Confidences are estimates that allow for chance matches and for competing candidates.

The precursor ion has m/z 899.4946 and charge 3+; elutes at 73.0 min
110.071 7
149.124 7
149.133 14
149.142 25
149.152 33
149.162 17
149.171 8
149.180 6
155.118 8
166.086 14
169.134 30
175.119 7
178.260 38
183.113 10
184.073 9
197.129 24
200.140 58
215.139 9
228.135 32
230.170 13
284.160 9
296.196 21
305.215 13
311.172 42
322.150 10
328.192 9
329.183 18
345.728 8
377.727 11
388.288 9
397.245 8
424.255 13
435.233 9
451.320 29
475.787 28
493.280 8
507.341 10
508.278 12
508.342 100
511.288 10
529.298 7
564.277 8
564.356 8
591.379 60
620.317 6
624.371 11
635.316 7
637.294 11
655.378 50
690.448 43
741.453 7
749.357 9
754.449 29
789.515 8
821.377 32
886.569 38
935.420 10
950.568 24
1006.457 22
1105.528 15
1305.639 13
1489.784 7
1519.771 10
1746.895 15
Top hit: NITLSLVANPSHLEAADPVVM[+15.9949]GK[+304.2071]
Posterior probability: 90%
PTMs: oxidation on M21 and a TMTpro tag on K23 | Precursor mass error: +3.0 ppm | Share of listed intensity explained: 66% | Order not fixed by the main ion series: N1-I2, L4-S5, L6-V7, A8-D17, P18-V19
Assigned peaks: y2 = 508.34 | y3-CH4SO = 591.38 | a2 = 200.14 | y3 = 655.38 | y4-CH4SO = 690.45 | b3-H2O = 311.17 | y6-CH4SO = 886.57 | b2 = 228.14 | int(PV-CO) = 169.13 | y4 = 754.45 | y1 = 451.32 | y6++ = 475.79 | int(PV) = 197.13 | y6 = 950.57 | y3-CH4SO++ = 296.20 | b3 = 329.18 | b17 = 1746.90 | intact tag = 305.22 | b4-H2O = 424.26 | y4++ = 377.73 | b6-H2O = 624.37 | b5-H2O = 511.29 | int(PSH) = 322.15 | y3++ = 328.19 | int(PSHL) = 435.23 | int(IT) = 215.14 | y4-CH4SO++ = 345.73 | int(PSHLE) = 564.28 | y5-CH4SO = 789.52 | b7 = 741.45 | int(PSHLEA) = 635.32 | imm. H = 110.07 | b5 = 529.30

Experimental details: This sample is of Mus musculus origin. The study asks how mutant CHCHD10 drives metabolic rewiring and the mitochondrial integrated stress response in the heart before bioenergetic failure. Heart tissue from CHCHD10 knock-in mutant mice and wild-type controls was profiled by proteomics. Sample details: material: heart. Digested with trypsin. Instrument and fragmentation method: Orbitrap Fusion Lumos, HCD.